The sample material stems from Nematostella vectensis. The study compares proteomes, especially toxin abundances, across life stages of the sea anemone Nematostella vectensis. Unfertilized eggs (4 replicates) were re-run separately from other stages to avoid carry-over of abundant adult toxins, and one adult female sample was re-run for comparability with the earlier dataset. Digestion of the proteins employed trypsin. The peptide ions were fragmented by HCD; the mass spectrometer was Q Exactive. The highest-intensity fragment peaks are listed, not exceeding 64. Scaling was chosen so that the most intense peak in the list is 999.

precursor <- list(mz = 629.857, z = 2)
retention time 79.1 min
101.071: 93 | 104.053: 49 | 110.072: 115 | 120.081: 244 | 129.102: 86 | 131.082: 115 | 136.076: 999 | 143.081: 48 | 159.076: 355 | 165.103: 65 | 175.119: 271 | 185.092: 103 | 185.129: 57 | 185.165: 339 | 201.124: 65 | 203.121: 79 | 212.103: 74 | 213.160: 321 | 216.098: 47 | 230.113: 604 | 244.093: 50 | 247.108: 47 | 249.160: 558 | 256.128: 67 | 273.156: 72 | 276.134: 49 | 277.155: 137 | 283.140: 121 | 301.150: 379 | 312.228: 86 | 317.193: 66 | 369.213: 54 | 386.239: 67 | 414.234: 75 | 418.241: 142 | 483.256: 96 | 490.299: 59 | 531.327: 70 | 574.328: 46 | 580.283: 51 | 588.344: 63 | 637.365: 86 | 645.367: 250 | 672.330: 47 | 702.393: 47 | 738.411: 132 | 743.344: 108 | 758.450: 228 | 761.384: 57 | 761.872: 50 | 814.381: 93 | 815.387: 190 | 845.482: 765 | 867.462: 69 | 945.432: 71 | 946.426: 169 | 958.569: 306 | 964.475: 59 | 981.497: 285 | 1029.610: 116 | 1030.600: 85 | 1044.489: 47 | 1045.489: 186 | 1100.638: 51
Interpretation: SAAALSLNITAAR
Est. probability: 0.99
Backbone bonds with an ion: 10 of 12
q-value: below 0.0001
From protein: Uncharacterized protein (NEMVEDRAFT_v1g160314, A7RLY5)
Location: 16-28
Taxon: Nematostella vectensis
Order taken from the database: S1-A2
Annotation:
101.071: 93 [unknown] | 104.053: 49 [unknown] | 110.072: 115 [unknown] | 120.081: 244 [unknown] | 129.102: 86 [unknown] | 131.082: 115 [a(2)] | 136.076: 999 [unknown] | 143.081: 48 [internal-AA] | 159.076: 355 [b(2)] | 165.103: 65 [unknown] | 175.119: 271 [y(1)] | 185.092: 103 [unknown] | 185.129: 57 [internal-AL] | 185.165: 339 [unknown] | 201.124: 65 [internal-LS] | 203.121: 79 [unknown] | 212.103: 74 [b(3)-H2O] | 213.160: 321 [unknown] | 216.098: 47 [unknown] | 230.113: 604 [b(3)] | 244.093: 50 [unknown] | 247.108: 47 [unknown] | 249.160: 558 [unknown] | 256.128: 67 [unknown] | 273.156: 72 [a(4)] | 276.134: 49 [unknown] | 277.155: 137 [unknown] | 283.140: 121 [b(4)-H2O] | 301.150: 379 [b(4)] | 312.228: 86 [unknown] | 317.193: 66 [y(3)] | 369.213: 54 [unknown] | 386.239: 67 [a(5)] | 414.234: 75 [b(5)] | 418.241: 142 [y(4)] | 483.256: 96 [b(6)-H2O] | 490.299: 59 [unknown] | 531.327: 70 [y(5)] | 574.328: 46 [unknown] | 580.283: 51 [unknown] | 588.344: 63 [unknown] | 637.365: 86 [unknown] | 645.367: 250 [y(6)] | 672.330: 47 [unknown] | 702.393: 47 [unknown] | 738.411: 132 [unknown] | 743.344: 108 [unknown] | 758.450: 228 [y(7)] | 761.384: 57 [unknown] | 761.872: 50 [unknown] | 814.381: 93 [unknown] | 815.387: 190 [unknown] | 845.482: 765 [y(8)] | 867.462: 69 [unknown] | 945.432: 71 [unknown] | 946.426: 169 [unknown] | 958.569: 306 [y(9)] | 964.475: 59 [unknown] | 981.497: 285 [unknown] | 1029.610: 116 [y(10)] | 1030.600: 85 [unknown] | 1044.489: 47 [unknown] | 1045.489: 186 [unknown] | 1100.638: 51 [y(11)]